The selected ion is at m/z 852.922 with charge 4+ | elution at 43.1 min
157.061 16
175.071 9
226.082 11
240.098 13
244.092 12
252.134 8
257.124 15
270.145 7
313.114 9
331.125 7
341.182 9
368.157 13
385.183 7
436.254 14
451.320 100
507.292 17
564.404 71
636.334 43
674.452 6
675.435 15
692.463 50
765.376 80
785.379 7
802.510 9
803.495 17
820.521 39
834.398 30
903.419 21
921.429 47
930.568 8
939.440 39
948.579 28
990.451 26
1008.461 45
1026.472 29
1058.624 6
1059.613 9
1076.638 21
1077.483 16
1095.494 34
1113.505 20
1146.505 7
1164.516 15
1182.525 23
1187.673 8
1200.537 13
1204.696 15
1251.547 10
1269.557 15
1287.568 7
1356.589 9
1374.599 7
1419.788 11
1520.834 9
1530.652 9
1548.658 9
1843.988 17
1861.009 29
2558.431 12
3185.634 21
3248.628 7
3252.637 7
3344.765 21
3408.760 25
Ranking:
  [TMTpro]-MAEESSSSSSSSSPTAATSQQQQQQLK[TMTpro] [0.99]
Mods: a TMTpro tag on the N-terminus and a TMTpro tag on K27; Elemental formula: C125[13C]14H232N36[15N]4O56S; Monoisotopic mass: 3407.6608 Da; Backbone bonds with an ion: 20 of 26; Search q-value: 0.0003; Observed mass: 3407.659 Da
Interpreted peaks:
157.061,SS-H2O internal
175.071,SS internal
252.134,PTA-H2O internal
257.124,QQ internal
270.145,PTA internal
341.182,PTAA internal
385.183,QQQ internal
436.254,b1
451.320,y1
507.292,b2
564.404,y2
636.334,b3
674.452,y3-H2O
675.435,y3-NH3
692.463,y3
765.376,b4
802.510,y4-H2O
803.495,y4-NH3
820.521,y4
834.398,b5-H2O
921.429,b6-H2O
939.440,b6
948.579,y5
1008.461,b7-H2O
1026.472,b7
1059.613,y6-NH3
1076.638,y6
1095.494,b8-H2O
1113.505,b8
1182.525,b9-H2O
1187.673,y7-NH3
1200.537,b9
1204.696,y7
1269.557,b10-H2O
1287.568,b10
1356.589,b11-H2O
1374.599,b11
1419.788,y9
1520.834,y10
1530.652,b13-H2O
1548.658,b13
1843.988,y14-NH3
1861.009,y14

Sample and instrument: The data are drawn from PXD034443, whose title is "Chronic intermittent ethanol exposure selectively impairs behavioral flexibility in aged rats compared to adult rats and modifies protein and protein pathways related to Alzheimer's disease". The sample is from Rattus norvegicus. Conditions of this sample: material: hippocampus; time: aged (70 weeks old at start); tmt mix: ethanol gavage and water gavage rats; fraction: 18. The enzyme used for digestion was trypsin. What were the spectra measured on? Q Exactive HF.